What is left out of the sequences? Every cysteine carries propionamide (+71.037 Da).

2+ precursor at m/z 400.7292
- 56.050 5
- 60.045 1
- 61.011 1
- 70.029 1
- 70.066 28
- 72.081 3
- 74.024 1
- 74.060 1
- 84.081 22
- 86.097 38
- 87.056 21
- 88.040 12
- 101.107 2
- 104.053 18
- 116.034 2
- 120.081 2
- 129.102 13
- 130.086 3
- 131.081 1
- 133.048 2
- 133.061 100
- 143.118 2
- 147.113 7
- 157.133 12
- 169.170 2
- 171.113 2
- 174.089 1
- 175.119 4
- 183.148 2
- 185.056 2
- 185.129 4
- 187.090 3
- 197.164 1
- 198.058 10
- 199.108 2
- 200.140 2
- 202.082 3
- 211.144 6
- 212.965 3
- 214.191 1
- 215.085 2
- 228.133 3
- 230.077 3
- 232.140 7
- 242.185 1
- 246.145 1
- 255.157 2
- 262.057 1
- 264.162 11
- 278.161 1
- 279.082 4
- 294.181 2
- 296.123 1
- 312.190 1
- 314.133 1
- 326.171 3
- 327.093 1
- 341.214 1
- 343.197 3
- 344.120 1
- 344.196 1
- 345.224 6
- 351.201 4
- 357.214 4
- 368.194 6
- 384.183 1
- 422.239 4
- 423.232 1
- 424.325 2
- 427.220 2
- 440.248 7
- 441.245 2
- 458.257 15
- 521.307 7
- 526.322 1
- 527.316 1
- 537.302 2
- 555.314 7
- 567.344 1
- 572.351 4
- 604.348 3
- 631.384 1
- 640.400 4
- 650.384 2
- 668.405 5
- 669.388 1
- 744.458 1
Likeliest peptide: KLDTPLN (very high)
Mods: none
Formula: C35H61N9O12
Monoisotopic mass: 799.4440 Da
Bonds covered: 5 of 6
Protein: Solute carrier family 22 member 2 (SLC22A2, E1BHW6)
Precursor neutral mass: 799.444 Da
Assignments:
70.066 → imm(P)
74.060 → imm(T)
84.081 → imm(K-NH3)
86.097 → imm(L/I)
87.056 → imm(N)
88.040 → imm(D)
101.107 → a1
116.034 → y1-NH3
133.061 → y1
171.113 → int TP-CO
183.148 → int PL-CO
199.108 → int TP
211.144 → int PL
214.191 → a2
228.133 → y2-H2O
242.185 → b2
246.145 → y2
278.161 → b5 2+
294.181 → int TPL-H2O
296.123 → int DTP-H2O
312.190 → int TPL
314.133 → int DTP
326.171 → y3-NH3
343.197 → y3
357.214 → b3
427.220 → y4-NH3
440.248 → b4-H2O
458.257 → b4
527.316 → a5
537.302 → b5-H2O
555.314 → b5
640.400 → a6
650.384 → b6-H2O
668.405 → b6

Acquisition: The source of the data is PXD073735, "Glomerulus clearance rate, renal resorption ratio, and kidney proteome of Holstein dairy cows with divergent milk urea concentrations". The biological material was derived from Bos taurus. Sample conditions: strain: German Holstein; material: kidney cortex and medulla; medium: total mixed ration, 15% crude protein. Proteolysis was carried out with trypsin. The experiment used Q Exactive HF as its mass spectrometer.